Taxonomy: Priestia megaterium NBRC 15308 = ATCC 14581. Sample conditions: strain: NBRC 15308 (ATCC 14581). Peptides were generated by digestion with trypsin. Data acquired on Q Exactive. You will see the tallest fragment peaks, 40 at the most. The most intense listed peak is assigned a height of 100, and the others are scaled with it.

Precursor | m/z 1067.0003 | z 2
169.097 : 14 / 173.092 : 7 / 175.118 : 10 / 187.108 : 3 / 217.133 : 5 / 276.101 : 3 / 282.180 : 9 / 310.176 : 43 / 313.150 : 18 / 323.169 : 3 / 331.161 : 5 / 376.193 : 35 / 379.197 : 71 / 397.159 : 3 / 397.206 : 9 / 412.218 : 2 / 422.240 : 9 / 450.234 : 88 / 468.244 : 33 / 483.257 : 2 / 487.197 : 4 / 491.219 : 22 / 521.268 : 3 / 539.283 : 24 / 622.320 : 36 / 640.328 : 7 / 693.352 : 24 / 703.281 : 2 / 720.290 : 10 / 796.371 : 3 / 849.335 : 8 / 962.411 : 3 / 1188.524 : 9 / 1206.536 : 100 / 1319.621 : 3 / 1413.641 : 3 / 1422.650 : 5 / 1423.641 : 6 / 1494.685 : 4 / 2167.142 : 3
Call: [Gln->pyro-Glu]-QVVSAATACIPFLENDDSNR
Match confidence: confident, 99%
Modified residues: cyclisation to pyroglutamate on the N-terminus | Formula: C90H141N25O33S | Explained intensity: 89% | Cleavages seen: 13 of 19 | Species: Priestia megaterium | Residues the ladder does not order: Q1-V3, A8-C9, P11-F12, N15-D16, S18-N19
Annotation:
169.097 : 14 (VS-H2O internal) / 173.092 : 7 (AT internal) / 175.118 : 10 (y1) / 187.108 : 3 (VS internal) / 217.133 : 5 (?) / 276.101 : 3 (TAC internal) / 282.180 : 9 (a3) / 310.176 : 43 (b3) / 313.150 : 18 (?) / 323.169 : 3 (?) / 331.161 : 5 (SAAT internal) / 376.193 : 35 (y3) / 379.197 : 71 (b4-H2O) / 397.159 : 3 (?) / 397.206 : 9 (b4) / 412.218 : 2 (?) / 422.240 : 9 (?) / 450.234 : 88 (b5-H2O) / 468.244 : 33 (b5) / 483.257 : 2 (?) / 487.197 : 4 (?) / 491.219 : 22 (y4) / 521.268 : 3 (b6-H2O) / 539.283 : 24 (b6) / 622.320 : 36 (b7-H2O) / 640.328 : 7 (b7) / 693.352 : 24 (b8-H2O) / 703.281 : 2 (?) / 720.290 : 10 (y6) / 796.371 : 3 (b9-H2O) / 849.335 : 8 (y7) / 962.411 : 3 (y8) / 1188.524 : 9 (y10-H2O) / 1206.536 : 100 (y10) / 1319.621 : 3 (y11) / 1413.641 : 3 (?) / 1422.650 : 5 (?) / 1423.641 : 6 (?) / 1494.685 : 4 (?) / 2167.142 : 3 (?)